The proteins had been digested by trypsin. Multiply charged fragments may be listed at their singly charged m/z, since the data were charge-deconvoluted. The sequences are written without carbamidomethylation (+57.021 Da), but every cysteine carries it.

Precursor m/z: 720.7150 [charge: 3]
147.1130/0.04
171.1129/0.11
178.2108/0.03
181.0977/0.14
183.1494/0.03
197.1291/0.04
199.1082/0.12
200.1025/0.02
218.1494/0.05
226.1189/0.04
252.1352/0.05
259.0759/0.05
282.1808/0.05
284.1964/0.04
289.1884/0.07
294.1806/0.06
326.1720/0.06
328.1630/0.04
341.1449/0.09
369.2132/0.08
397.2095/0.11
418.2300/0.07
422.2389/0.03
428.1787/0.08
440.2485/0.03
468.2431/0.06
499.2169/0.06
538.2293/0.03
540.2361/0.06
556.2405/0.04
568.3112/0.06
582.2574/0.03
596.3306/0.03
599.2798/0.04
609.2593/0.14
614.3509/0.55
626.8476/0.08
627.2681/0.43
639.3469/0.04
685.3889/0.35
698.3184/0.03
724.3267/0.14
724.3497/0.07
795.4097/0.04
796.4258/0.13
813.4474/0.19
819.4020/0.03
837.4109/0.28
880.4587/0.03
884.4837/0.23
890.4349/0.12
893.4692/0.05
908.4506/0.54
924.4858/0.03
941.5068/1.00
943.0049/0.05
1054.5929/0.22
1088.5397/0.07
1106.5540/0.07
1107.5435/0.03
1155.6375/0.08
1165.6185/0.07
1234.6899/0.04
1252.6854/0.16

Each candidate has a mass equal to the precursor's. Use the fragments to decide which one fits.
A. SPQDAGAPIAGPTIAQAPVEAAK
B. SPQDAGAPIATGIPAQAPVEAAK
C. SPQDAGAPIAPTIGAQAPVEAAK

C. Matches (b and y ions) = 18 for A, 18 for B and 22 for C.

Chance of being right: 0.99
Fragment annotation: [(147.11, "y1"), (171.11, "internal IG"), (181.10, "internal PT-H2O"), (197.13, "internal PV"), (199.11, "internal PT"), (200.10, "internal AQ"), (218.15, "y2"), (226.12, "internal PQ"), (282.18, "internal API"), (289.19, "y3"), (326.17, "internal PVE"), (328.16, "internal GAQA"), (341.14, "internal PQD"), (369.21, "internal PTIG"), (397.21, "internal APVE"), (418.23, "y4"), (428.18, "b4"), (440.25, "internal PTIGA"), (468.24, "internal PVEAA"), (499.22, "b5"), (538.23, "b6-H2O"), (556.24, "b6"), (568.31, "internal PTIGAQ"), (599.28, "a7"), (609.26, "b7-H2O"), (614.35, "y6"), (626.85, "y13²⁺"), (627.27, "b7"), (685.39, "y7"), (724.33, "b8"), (796.43, "y8-NH3"), (813.45, "y8"), (819.40, "b9-H2O"), (837.41, "b9"), (880.46, "a10"), (884.48, "y9"), (890.43, "b10-H2O"), (908.45, "b10"), (924.49, "y20²⁺"), (941.51, "y10"), (1054.59, "y11"), (1088.54, "b12-H2O"), (1106.55, "b12"), (1155.64, "y12"), (1234.69, "y13-H2O"), (1252.69, "y13")]